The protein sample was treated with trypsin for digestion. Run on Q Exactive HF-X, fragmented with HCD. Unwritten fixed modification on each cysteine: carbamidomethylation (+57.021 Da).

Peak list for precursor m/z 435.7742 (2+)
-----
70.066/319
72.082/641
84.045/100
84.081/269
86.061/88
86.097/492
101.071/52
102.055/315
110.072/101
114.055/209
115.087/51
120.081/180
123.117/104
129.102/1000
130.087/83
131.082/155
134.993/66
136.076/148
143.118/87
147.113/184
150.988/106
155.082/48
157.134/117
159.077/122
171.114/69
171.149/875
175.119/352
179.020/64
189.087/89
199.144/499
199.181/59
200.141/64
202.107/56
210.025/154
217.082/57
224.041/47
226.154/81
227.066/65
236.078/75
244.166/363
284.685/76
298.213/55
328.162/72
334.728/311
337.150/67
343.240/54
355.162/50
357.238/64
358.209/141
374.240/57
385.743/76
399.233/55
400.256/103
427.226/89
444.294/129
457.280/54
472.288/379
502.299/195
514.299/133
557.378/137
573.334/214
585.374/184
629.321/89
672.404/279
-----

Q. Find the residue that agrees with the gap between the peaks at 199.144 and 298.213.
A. They sit 99.069 apart, and that matches valine (V) (residue mass 99.068).

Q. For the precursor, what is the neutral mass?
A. First m/z − 1.00728, then × 2: 869.534 Da.

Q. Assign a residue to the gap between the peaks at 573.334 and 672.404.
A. The distance between the peaks is 99.070, which fits the residue mass of valine (V), 99.068.

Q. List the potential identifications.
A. {"VVVAGAGAVK": "99%"}

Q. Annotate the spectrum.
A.
y1	147.113
y4	374.240
y6	502.299
y7	573.334
y8	672.404
b2	199.144
b3	298.213
y1-H2O	129.102
y1-NH3	130.087
a2	171.149
Imm-V	72.082
Imm-K-NH3	84.081

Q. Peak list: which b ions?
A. b2 and b3.

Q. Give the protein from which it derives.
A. Mitochondrial Processing Peptidase beta subunit (MPP, D8LCM5), residues 230 to 239.

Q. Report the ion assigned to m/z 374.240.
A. Identity of m/z 374.240: y4 - the last 4 residues (GAVK), charge 1+.